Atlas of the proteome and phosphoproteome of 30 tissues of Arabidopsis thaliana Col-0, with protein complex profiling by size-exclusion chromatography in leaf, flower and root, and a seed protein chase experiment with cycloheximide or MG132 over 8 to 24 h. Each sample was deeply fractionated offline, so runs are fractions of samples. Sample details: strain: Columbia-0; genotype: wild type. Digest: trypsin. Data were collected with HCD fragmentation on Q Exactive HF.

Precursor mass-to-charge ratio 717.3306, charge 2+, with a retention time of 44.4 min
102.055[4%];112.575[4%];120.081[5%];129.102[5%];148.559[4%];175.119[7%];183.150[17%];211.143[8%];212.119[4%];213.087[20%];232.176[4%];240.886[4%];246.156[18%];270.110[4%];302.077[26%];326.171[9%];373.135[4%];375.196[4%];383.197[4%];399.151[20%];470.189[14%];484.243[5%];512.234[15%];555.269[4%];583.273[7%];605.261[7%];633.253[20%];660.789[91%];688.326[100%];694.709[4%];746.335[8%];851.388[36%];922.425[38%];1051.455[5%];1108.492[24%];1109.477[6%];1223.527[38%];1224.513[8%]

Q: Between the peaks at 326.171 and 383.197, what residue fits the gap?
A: Spacing 57.026 -> glycine (G), residue mass 57.021.

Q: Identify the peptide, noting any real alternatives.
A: LPN[+0.9840]GEAYPSEEAR [99%]

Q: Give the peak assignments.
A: imm. E = 102.06; y1 = 175.12; a2 = 183.15; b2 = 211.14; int PN[+0.9840] = 213.09; y2 = 246.16; int PN[+0.9840]G = 270.11; b3 = 326.17; int N[+0.9840]GEA = 373.14; y3 = 375.20; b4 = 383.20; int PN[+0.9840]GE = 399.15; int PN[+0.9840]GEA = 470.19; a5 = 484.24; b5 = 512.23; b6 = 583.27; int PN[+0.9840]GEAY = 633.25; y12++ = 660.79; y6 = 688.33; b7 = 746.34; y7 = 851.39; y8 = 922.43; y9 = 1051.46; y10 = 1108.49; y11 = 1223.53

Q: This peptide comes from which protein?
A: Protein FAR1-RELATED SEQUENCE 9 (FRS9, Q9SZL7), residues 468 to 480; number of other genes with the same peptide: 3.

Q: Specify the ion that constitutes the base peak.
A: The identity of the m/z 688.326 peak is y6: the last 6 residues (PSEEAR), charge 1+.